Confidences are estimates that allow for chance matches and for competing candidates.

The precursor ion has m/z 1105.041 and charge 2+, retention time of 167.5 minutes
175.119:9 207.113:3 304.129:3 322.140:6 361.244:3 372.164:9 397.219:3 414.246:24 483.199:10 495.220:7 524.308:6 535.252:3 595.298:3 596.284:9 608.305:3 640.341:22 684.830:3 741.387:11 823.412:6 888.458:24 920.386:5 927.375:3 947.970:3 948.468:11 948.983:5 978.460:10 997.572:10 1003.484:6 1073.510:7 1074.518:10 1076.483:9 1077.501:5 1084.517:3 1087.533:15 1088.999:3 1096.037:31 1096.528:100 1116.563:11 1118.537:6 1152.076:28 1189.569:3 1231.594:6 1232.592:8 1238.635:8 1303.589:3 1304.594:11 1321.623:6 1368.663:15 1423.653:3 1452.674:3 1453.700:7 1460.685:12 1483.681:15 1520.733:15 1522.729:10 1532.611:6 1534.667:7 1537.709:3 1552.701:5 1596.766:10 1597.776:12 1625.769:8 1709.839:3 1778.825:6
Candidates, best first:
- QWGQLLDHDLDFTPEPAAR [99%]
Chemical formula: C99H145N27O31
Calculated mass: 2208.0600 Da
Share of listed intensity explained: 62%
Backbone bonds with an ion: 14 of 18
From protein: Myeloperoxidase (MPO, P05164)
Neutral mass: 2208.067 Da
Order taken from the database: Q1-W2, P14-E15, P16-A18
Labelled peaks: 175.119 -> y1, 372.164 -> b3, 397.219 -> y4-NH3, 414.246 -> y4, 483.199 -> b4-NH3, 595.298 -> b5-H2O, 596.284 -> b5-NH3, 640.341 -> y6, 684.830 -> y12^2, 741.387 -> y7, 823.412 -> b7-H2O, 888.458 -> y8, 947.970 -> y17^2, 1003.484 -> y9, 1076.483 -> b9-NH3, 1096.037 -> precursor-H2O^2, 1096.528 -> precursor-NH3^2, 1116.563 -> y10, 1189.569 -> b10-NH3, 1231.594 -> y11, 1232.592 -> y11 M+1, 1304.594 -> b11-NH3, 1321.623 -> b11, 1368.663 -> y12, 1483.681 -> y13, 1552.701 -> b13-NH3, 1596.766 -> y14, 1597.776 -> y14 M+1, 1709.839 -> y15

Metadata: Source species: Homo sapiens. The sample: material: peripheral blood mononuclear cell nuclear extract; treatment: none (nuclear proteome); extract: nuclear extract, FASP digest; method: label-free, SAX fractionation; fraction: SAX pH 3. The spectra were recorded with HCD fragmentation.